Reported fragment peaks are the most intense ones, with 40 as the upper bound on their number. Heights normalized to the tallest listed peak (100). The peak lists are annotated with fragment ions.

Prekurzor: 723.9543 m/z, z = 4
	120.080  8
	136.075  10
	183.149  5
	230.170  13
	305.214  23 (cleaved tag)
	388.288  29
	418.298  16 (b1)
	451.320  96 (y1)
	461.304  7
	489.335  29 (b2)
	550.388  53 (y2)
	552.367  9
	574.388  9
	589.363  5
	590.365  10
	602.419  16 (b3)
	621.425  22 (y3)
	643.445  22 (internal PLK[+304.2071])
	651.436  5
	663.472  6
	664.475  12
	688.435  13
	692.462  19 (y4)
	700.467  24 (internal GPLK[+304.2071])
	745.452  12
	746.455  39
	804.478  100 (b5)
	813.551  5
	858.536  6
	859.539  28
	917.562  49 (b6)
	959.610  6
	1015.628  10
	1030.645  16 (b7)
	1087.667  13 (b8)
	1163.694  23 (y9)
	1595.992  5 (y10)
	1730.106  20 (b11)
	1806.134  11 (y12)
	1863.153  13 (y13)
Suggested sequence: [+304.2071]-LALSDLLGPLK[+304.2071]PSSSLAAVK[+304.2071] (confident)
Molecular formula: C114[13C]21H233N25[15N]6O36
Protein: U3 small nucleolar RNA-associated protein 14 homolog A (Utp14a, Q640M1)

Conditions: The sample derives from Mus musculus. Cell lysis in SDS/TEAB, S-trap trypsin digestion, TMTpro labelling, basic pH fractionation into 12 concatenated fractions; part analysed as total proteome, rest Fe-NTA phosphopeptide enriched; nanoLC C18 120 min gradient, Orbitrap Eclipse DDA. Recorded for this sample: material: chondrocytes; extract: total protein (unenriched); fraction: 07. Proteolysis: trypsin.